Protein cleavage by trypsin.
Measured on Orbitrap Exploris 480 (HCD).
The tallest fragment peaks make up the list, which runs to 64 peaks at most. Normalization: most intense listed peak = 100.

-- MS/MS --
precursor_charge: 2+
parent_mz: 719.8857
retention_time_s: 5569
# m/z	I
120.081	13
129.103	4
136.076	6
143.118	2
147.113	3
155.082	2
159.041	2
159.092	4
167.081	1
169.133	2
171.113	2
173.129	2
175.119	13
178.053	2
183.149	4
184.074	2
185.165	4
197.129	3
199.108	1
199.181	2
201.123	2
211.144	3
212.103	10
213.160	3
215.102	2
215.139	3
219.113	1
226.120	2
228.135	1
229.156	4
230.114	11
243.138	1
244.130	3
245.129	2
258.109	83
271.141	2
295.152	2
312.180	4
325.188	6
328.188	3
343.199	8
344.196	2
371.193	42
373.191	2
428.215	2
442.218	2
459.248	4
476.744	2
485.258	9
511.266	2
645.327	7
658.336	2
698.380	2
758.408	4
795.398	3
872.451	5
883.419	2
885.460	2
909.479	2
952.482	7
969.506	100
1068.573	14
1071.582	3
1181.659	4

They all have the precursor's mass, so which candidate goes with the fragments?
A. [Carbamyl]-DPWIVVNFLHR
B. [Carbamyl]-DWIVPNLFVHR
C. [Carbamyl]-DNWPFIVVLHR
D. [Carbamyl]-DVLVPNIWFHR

D, [Carbamyl]-DVLVPNIWFHR. The number of matched b and y ions is 3 for A, 3 for B, 3 for C and 13 for D.

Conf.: 0.85
Matched peaks:
  120.081 immonium F
  159.041 b1
  159.092 immonium W
  169.133 VP-CO internal
  175.119 y1
  185.165 VL-CO internal
  197.129 VP internal
  212.103 PN internal
  213.160 VL internal
  228.135 NI internal
  230.114 a2
  258.109 b2
  295.152 y2-NH3
  312.180 y2
  325.188 PNI internal
  343.199 a3
  371.193 b3
  428.215 y6-NH3^2
  442.218 y3-NH3
  459.248 y3
  476.744 y7-NH3^2
  485.258 y7^2
  511.266 PNIW internal
  645.327 y4
  658.336 PNIWF internal
  758.408 y5
  795.398 PNIWFH internal
  872.451 y6
  952.482 y7-NH3
  969.506 y7
  1068.573 y8
  1181.659 y9